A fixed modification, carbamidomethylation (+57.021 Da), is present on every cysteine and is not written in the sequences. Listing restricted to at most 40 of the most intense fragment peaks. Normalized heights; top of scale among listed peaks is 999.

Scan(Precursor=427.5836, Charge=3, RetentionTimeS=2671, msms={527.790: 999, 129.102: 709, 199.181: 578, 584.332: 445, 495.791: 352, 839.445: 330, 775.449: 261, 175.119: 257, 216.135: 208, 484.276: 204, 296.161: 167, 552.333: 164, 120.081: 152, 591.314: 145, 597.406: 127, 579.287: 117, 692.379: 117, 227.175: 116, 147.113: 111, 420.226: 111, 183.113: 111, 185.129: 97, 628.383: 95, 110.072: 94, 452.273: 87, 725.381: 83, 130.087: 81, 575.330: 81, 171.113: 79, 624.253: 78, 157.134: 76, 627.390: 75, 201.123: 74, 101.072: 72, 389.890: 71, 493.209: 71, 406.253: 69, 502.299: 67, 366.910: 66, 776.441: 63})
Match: LLSKFEM[+15.9949]IKR (near certain)
Elemental formula: C58H101N15O15S
Stretches of unproven order: E6-K9
Fragment matches: 527.790 = y8++, 199.181 = a2, 584.332 = y9++, 495.791 = y8-CH4SO++, 839.445 = y6, 775.449 = y6-CH4SO, 175.119 = y1, 216.135 = internal SK, 484.276 = y7++, 552.333 = y9-CH4SO++, 120.081 = imm(F), 692.379 = y5, 227.175 = b2, 420.226 = y6++, 183.113 = internal LS-H2O, 452.273 = y7-CH4SO++, 575.330 = y9-H2O++, 201.123 = internal LS, 389.890 = y9+++, 406.253 = parent-CH4SO+++

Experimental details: The sample is from Homo sapiens. Sample conditions: material: cultured breast cancer cells. Digestion was done with trypsin. Fragmentation by HCD.